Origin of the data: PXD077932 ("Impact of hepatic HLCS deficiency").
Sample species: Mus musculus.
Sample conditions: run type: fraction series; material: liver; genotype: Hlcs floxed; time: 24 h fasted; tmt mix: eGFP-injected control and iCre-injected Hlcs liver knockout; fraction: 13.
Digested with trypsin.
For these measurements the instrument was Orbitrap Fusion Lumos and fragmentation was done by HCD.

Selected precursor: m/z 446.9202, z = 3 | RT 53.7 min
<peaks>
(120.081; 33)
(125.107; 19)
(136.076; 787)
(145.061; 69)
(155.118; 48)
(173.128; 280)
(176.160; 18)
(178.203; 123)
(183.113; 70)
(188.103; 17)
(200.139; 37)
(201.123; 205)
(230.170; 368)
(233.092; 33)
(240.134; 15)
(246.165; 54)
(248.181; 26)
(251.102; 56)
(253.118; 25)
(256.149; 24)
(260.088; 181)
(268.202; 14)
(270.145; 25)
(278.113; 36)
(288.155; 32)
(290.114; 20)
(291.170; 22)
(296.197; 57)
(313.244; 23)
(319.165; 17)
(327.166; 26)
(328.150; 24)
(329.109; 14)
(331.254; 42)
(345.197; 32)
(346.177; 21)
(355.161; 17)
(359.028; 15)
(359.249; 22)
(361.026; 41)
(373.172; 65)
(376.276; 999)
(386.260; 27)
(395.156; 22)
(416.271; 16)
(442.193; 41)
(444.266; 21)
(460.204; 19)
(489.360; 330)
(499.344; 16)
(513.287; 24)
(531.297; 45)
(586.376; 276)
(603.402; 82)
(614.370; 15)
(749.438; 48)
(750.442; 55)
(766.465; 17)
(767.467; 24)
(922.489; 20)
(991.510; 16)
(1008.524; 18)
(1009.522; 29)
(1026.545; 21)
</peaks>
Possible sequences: {"LSISGDYNLK[+229.1629]": 0.99}
Mods: a TMT 6/10/11-plex tag on K10
Elemental formula: C57[13C]4H100N13[15N]O19
Theoretical neutral mass: 1337.7394 Da
Bond coverage: 5 of 9
Taxon: Mus musculus
Stretches of unproven order: L1-S2, I3-D6
Marked peaks:
m/z 376.276: y1
m/z 489.360: y2
m/z 603.402: y3
m/z 766.465: y4
m/z 201.123: b2
m/z 359.249: y1-NH3
m/z 586.376: y3-NH3
m/z 749.438: y4-NH3
m/z 1008.524: y7-NH3
m/z 183.113: b2-H2O
m/z 296.197: b3-H2O
m/z 173.128: a2
m/z 145.061: internal-SG
m/z 260.088: internal-SGD
m/z 270.145: internal-SIS-H2O
m/z 278.113: internal-YN
m/z 288.155: internal-SIS
m/z 373.172: internal-ISGD
m/z 136.076: Y immonium
m/z 230.170: whole tag